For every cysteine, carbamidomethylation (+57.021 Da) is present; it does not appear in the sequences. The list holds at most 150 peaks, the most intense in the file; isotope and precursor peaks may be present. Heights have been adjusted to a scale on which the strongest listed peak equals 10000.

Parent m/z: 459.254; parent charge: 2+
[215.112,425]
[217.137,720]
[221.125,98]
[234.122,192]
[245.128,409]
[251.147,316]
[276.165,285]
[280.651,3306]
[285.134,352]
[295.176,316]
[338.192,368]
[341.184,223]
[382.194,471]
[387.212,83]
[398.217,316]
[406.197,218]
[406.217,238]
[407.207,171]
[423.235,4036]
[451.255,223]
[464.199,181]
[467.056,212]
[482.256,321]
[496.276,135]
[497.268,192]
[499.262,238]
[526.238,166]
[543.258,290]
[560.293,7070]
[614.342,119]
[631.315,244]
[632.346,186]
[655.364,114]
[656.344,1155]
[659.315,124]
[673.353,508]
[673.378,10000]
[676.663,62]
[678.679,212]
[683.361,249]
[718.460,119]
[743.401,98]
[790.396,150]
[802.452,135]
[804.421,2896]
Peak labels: 217.137 = a2, 245.128 = b2, 276.165 = y2, 280.651 = y4++, 285.134 = internal HF, 398.217 = internal LHF, 406.217 = y3-NH3, 423.235 = y3, 543.258 = y4-NH3, 560.293 = y4, 655.364 = y5-H2O, 656.344 = y5-NH3, 673.378 = y5, 743.401 = b6, 804.421 = y6
Best candidate: LMLHFTR
ID confidence: secure
Other possibilities: none
Mods: none
Chemical formula: C42H68N12O9S
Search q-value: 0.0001

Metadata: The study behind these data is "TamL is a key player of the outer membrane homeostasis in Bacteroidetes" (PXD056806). In terms of species, the sample is from Flavobacterium johnsoniae. Sample details: medium: CYE medium. Digested with trypsin. MS used: timsTOF Pro.